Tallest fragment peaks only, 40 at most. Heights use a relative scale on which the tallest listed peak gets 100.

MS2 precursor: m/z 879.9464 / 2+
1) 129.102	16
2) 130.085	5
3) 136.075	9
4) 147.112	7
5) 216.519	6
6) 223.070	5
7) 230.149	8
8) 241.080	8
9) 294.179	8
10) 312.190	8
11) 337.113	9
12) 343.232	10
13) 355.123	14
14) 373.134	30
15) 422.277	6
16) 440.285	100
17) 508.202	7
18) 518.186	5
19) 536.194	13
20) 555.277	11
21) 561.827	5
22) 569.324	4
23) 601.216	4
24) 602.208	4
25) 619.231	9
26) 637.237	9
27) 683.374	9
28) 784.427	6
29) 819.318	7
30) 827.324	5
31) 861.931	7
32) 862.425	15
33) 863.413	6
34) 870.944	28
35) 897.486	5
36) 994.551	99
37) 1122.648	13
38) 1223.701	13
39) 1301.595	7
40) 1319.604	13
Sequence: [+42.0106]-ESNYTKPGGTLEPPVK
Estimated confidence: 0.80
Alternatives: something unlisted 0.20
Measured neutral mass: 1757.878 Da
Peak assignments: 129.102 (y1-18), 130.085 (y1-17), 136.075 (imm. Y), 147.112 (y1), 230.149 (internal TK), 241.080 (b2-18), 294.179 (internal PPV), 343.232 (y3), 355.123 (b3-18), 373.134 (b3), 422.277 (y4-18), 440.285 (y4), 508.202 (a4), 518.186 (b4-18), 536.194 (b4), 555.277 (internal PGGTLE), 561.827 (y11(2+)), 569.324 (y5), 619.231 (b5-18), 637.237 (b5), 870.944 (prec-18(2+)), 994.551 (y10), 1122.648 (y11), 1223.701 (y12), 1301.595 (b12-18), 1319.604 (b12)

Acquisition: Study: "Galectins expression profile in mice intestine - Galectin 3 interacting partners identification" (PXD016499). Taxonomy: Mus musculus. Proteolysis: trypsin. Acquired with HCD fragmentation.